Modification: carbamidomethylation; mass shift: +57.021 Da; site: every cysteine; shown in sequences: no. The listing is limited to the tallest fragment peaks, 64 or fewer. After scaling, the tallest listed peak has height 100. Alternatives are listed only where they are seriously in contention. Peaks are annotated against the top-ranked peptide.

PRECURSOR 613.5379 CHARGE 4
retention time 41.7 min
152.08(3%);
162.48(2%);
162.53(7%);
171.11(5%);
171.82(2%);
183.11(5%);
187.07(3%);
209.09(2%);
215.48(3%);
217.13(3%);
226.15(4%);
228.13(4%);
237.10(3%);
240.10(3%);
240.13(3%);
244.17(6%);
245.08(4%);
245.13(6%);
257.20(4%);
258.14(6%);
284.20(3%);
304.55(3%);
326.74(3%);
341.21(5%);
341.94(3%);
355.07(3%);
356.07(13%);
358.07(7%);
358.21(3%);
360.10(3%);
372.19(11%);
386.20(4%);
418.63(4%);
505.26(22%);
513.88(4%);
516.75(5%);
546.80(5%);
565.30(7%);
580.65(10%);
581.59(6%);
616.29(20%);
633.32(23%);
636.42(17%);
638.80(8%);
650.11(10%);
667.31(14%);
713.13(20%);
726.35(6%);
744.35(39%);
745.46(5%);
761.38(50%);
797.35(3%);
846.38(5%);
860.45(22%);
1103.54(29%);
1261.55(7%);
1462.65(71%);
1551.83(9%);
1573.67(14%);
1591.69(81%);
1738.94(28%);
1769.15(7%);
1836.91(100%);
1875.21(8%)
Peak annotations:
int. GE 187.07
int. PF-CO 217.13
int. KP 226.15
int. VQ 228.13
int. DE 245.08
int. PF 245.13
b2 257.20
y2-NH3 258.14
int. DED 360.10
y6-H2O 2+ 372.19
y3-H2O 386.20
y4 505.26
y5-NH3 616.29
y5 633.32
b11 2+ 638.80
b12 2+ 667.31
y6-NH3 744.35
b6 745.46
y6 761.38
b7 860.45
b13 1462.65
b14-H2O 1573.67
b14 1591.69
Interpretation: KKPFMLDEDGDGEEVQQTEQK 99%
Formula: C103H163N27O40S
Calculated mass: 2450.1271 Da
Matched intensity: 53%
From protein: Eukaryotic translation initiation factor 2 subunit 2 (LOC113107326, A0A6P6PZX4)
Neutral mass: 2450.122 Da

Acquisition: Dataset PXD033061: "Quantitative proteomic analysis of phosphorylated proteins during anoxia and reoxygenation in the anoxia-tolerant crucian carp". The specimen is from Carassius carassius. Conditions of this sample: material: brain; extract: phosphopeptides (TiO2 enrichment). The peptides result from digestion with trypsin. Run on Q Exactive.